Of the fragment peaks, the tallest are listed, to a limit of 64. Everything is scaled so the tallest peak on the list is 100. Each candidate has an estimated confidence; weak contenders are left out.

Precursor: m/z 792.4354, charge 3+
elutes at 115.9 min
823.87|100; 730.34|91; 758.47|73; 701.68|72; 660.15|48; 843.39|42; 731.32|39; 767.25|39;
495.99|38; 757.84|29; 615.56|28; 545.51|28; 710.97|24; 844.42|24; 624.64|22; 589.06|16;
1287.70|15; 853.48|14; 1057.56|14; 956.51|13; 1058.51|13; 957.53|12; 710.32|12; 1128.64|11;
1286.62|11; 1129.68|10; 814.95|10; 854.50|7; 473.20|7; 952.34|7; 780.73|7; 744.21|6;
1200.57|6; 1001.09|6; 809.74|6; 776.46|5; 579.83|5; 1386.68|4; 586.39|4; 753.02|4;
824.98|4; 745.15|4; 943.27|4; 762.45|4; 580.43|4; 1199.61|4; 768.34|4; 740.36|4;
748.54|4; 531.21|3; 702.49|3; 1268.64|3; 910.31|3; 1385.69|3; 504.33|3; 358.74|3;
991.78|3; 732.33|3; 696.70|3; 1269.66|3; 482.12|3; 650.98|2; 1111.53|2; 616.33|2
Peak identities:
504.33	y5
730.34	y7
843.39	y8
956.51	y9
1057.56	y10
1128.64	y11
1199.61	y12
1286.62	y13
1385.69	y14
473.20	b2
586.39	b3
740.36	b5
853.48	b6
495.99	b7^2
545.51	b8^2
589.06	b9^2
624.64	b10^2
660.15	b11^2
710.32	b12^2
767.25	b13^2
823.87	b14^2
1111.53	y11-NH3
1268.64	y13-H2O
615.56	b10-H2O^2
650.98	b11-H2O^2
701.68	b12-H2O^2
757.84	b13-H2O^2
814.95	b14-NH3^2 or b14-H2O^2
731.32	y7 M+1
844.42	y8 M+1
854.50	b6 M+1
ID: (+229.16)-QDLPGIHVSAATLLPEQGGSR, confident
Modified residues: a TMT 6/10/11-plex tag on the N-terminus | Theoretical neutral mass: 2374.2808 Da | Precursor mass error: +1.5 ppm | Share of listed intensity explained: 74% | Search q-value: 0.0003 | Protein's organism: Homo sapiens | Precursor neutral mass: 2374.284 Da | Residues the ladder does not order: Q1-D2, P4-G5, P15-E16, Q17-R21

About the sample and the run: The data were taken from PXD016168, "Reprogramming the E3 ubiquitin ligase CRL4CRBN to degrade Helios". The sample was prepared from Homo sapiens. Conditions of this sample: run type: fraction series; strain: Jurkat; material: cells; health: T-cell acute lymphoblastic leukemia cell line; time: 4 hours; tmt channels: vehicle (DMSO) x3, ALV1 1 µM, ALV2 1 µM; fraction: 3. Enzymatic digestion was performed using trypsin. Run on Orbitrap Fusion Lumos, fragmented with CID. Expect fragment mass errors of up to 0.5 m/z.